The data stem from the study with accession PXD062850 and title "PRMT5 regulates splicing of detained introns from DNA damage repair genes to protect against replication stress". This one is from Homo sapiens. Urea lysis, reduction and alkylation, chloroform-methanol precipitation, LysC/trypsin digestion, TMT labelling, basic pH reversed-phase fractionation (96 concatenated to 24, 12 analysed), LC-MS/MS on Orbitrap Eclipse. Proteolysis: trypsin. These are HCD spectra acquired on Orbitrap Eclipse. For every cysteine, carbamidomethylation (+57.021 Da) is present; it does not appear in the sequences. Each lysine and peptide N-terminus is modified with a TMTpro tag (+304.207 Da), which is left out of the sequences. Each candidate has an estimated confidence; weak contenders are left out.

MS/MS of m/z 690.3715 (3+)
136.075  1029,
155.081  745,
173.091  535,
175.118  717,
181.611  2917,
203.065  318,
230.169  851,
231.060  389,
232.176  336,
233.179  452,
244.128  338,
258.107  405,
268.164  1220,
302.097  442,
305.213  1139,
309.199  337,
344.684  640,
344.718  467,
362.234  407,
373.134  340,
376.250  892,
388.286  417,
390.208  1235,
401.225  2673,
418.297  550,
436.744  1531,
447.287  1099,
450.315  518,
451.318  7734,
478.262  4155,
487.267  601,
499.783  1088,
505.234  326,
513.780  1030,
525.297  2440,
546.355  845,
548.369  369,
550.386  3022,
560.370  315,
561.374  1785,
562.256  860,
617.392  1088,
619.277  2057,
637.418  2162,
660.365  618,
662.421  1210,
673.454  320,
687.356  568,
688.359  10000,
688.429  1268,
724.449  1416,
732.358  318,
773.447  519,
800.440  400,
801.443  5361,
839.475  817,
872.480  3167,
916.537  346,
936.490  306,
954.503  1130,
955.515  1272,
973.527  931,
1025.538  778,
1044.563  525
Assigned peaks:
ion	m/z
imm Y	136.075
internal AT-H2O	155.081
internal AT	173.091
internal DS	203.065
internal DD	231.060
internal ATA	244.128
internal AAD	258.107
internal ADD	302.097
whole tag	305.213
b1	362.234
internal AADD	373.134
y1	451.318
b2	525.297
y2	550.386
y3	637.418
a3	660.365
b3	688.359
y4	724.449
a4	773.447
b4	801.443
y5	839.475
b5	872.480
y6-H2O	936.490
y6	954.503
b6-H2O	955.515
b6	973.527
y7	1025.538
b7	1044.563
Leading candidate: GYYLATAADDSSVK (confidence 0.99)
Modified residues: only the fixed ones | Formula: C80[13C]14H147N17[15N]4O30 | Monoisotopic mass: 2068.0974 Da | Intensity explained: 57% | Protein: Pre-mRNA-processing factor 19 (PRPF19, Q9UMS4) | Protein positions: 404-417